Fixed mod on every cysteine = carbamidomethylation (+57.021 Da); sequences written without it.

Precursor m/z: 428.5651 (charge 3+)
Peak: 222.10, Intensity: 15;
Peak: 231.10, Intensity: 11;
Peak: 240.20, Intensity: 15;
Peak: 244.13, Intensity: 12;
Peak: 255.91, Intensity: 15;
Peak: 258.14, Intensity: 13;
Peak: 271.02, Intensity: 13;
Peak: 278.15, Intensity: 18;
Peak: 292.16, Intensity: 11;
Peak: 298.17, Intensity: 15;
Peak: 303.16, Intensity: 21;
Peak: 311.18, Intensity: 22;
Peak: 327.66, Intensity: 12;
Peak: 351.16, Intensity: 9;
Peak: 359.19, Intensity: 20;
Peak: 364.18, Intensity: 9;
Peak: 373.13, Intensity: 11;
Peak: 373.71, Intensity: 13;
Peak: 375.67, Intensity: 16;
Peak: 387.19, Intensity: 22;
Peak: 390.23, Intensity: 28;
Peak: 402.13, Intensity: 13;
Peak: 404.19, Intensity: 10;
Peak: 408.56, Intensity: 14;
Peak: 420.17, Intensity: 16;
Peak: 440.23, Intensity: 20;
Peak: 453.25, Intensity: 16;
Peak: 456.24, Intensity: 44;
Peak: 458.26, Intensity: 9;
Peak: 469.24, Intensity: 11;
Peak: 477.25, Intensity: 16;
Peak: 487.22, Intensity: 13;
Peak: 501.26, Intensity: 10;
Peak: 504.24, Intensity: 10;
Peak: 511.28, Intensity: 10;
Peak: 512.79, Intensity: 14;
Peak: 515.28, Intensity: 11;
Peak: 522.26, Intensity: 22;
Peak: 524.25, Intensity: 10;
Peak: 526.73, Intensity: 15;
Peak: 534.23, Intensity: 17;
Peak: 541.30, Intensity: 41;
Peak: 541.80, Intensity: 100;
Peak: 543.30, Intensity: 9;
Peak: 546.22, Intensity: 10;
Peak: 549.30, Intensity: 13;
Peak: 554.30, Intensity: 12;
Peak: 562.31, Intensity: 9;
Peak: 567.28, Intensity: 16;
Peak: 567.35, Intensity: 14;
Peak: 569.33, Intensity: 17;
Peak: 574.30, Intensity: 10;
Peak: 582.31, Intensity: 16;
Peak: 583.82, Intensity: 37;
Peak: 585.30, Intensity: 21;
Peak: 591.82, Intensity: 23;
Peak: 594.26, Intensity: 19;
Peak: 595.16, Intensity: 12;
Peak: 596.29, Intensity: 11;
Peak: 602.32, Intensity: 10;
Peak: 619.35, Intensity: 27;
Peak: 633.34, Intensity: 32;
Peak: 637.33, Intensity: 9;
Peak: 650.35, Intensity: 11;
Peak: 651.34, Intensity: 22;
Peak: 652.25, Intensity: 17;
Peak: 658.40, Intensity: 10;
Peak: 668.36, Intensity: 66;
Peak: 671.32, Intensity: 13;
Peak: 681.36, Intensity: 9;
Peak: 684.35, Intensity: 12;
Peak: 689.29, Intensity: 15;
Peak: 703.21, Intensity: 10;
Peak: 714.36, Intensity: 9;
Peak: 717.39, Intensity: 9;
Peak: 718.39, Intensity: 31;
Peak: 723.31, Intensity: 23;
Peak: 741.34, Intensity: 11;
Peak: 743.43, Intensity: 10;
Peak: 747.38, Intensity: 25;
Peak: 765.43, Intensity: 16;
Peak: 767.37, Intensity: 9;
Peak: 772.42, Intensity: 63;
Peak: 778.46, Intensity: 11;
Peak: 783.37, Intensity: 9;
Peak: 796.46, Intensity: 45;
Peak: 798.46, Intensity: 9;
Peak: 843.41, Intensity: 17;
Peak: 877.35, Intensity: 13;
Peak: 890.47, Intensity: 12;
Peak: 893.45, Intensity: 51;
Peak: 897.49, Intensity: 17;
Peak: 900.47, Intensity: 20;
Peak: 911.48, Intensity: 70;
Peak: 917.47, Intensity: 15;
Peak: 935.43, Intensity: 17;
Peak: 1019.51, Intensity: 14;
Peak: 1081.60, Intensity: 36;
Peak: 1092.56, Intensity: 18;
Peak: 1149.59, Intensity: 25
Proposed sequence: TTGIDKTEKYK
Confidence in the match: likely
Not ruled out: TTGLDKTEKYK, unlikely
Neutral mass: 1282.673 Da
Interpreted peaks (first sequence): 668.36 is y5, 796.46 is y6, 911.48 is y7, 456.24 is y7(2+), 512.79 is y8(2+), 1081.60 is y9, 541.30 is y9(2+), 591.82 is y10(2+), 359.19 is b7(2+), 549.30 is y4-H2O, 650.35 is y5-H2O, 651.34 is y5-NH3, 778.46 is y6-H2O, 458.26 is IDKT internal, 522.26 is TEKY internal

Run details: The analysed material came from Flavobacterium johnsoniae. The peptides result from digestion with trypsin. Instrument = timsTOF Pro.